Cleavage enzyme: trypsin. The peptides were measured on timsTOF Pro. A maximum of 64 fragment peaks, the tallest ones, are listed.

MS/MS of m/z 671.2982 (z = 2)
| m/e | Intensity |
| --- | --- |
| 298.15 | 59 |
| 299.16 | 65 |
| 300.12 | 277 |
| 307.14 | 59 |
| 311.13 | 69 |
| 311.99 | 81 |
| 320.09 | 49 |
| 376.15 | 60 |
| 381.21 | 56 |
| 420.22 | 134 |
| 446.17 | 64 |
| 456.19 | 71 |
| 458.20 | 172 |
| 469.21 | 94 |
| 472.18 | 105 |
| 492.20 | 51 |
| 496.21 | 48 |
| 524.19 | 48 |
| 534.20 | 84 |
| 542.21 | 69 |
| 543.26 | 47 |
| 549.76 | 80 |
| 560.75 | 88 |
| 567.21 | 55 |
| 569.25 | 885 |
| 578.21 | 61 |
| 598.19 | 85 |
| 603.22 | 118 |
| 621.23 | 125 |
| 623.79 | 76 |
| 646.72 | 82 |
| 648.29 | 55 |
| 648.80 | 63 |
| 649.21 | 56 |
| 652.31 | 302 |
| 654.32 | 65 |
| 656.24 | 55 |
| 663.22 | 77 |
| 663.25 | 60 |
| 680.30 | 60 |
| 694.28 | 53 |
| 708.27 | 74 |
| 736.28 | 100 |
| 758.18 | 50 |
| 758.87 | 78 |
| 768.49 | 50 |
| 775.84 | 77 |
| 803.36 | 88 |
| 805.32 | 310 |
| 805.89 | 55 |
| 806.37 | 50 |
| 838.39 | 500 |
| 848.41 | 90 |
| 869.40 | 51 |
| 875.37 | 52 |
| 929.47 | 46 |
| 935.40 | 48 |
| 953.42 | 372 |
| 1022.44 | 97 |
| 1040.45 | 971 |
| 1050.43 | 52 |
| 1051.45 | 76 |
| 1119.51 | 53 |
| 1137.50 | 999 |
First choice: GFPSDWTMSWK
Probability correct: 0.99
Mods: none | Precursor error: -3.1 ppm | Matched intensity: 55% | Bonds covered: 6 of 10 | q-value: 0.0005 | Observed mass: 1340.582 Da | Stretches of unproven order: G1-F2, T7-M8, S9-K11
Fragment annotation: int. PSD = 300.12 | y3 = 420.22 | int. DWTM = 534.20 | y9²⁺ = 569.25 | y5 = 652.31 | y6 = 838.39 | y7-H2O = 935.40 | y7 = 953.42 | y8-H2O = 1022.44 | y8 = 1040.45 | y9-H2O = 1119.51 | y9 = 1137.50